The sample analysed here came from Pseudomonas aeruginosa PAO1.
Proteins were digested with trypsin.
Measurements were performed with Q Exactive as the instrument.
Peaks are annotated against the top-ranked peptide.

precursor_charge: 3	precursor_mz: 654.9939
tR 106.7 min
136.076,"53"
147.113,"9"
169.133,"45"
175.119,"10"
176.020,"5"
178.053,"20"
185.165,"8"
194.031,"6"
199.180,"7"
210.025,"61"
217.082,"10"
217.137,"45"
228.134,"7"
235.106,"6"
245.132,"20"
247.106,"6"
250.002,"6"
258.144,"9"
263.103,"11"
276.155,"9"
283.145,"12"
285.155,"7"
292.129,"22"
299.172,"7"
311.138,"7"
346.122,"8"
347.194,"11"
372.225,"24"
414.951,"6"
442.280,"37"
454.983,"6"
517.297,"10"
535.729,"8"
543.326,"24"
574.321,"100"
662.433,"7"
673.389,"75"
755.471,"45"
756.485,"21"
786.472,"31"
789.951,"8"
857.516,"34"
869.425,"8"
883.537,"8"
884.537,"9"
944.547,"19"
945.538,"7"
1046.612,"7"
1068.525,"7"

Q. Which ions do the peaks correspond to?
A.
147.113: y1 +K
276.155: y2 +E
347.194: y3 +A
517.297: y5 +GL
574.321: y6 +G
673.389: y7 +V
786.472: y8 +L
857.516: y9 +A
944.547: y10 +S
245.132: b2 +LM
258.144: y2-H2O
217.137: a2
228.134: internal-GGL
299.172: internal-GGLA

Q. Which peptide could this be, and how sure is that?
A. LMSEEVDNTSALVGGLAEK
Est. probability: 0.99

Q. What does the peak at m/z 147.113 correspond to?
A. The ion y1 gives the peak at m/z 147.113; it corresponds to the last residue (K), charge 1+.